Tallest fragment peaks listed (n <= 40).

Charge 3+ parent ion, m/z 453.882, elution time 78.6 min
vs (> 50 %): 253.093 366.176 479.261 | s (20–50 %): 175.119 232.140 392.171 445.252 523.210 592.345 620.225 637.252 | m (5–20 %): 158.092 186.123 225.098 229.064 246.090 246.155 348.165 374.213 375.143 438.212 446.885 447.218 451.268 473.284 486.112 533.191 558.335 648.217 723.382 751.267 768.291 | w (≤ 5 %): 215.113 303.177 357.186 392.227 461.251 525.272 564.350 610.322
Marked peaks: 175.119 is y1+; 232.140 is y2+; 392.171 is y3+; 523.210 is y4+; 637.252 is y5+; 768.291 is y6+; 253.093 is b2+; 366.176 is b3+; 479.261 is b4+; 592.345 is b5+; 723.382 is b6+; 158.092 is y1-NH3+; 215.113 is y2-NH3+; 375.143 is y3-NH3+; 620.225 is y5-NH3+; 751.267 is y6-NH3+; 348.165 is b3-H2O+; 461.251 is b4-H2O+; 225.098 is a2+; 451.268 is a4+; 564.350 is a5+; 246.090 is MN internal
Proposed sequence: DHIIIMNMC(cam)GR (0.99)
PTMs: carbamidomethylation on C9; Chemical formula: C55H94N18O16S3; Explained intensity: 81%; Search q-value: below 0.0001; From protein: Tryptophan synthase beta chain (trpB, Q5LV94); Location: 380-390; Taxon: Ruegeria pomeroyi; Observed mass: 1358.624 Da; Order taken from the database: D1-H2

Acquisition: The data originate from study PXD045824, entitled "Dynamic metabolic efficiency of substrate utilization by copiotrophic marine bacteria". The study covers Alteromonas macleodii and Ruegeria pomeroyi DSS-3. Experimental condition: strain: DSS-3; material: cells; medium: acetate. Protein cleavage by trypsin. Spectra were acquired on Orbitrap Fusion.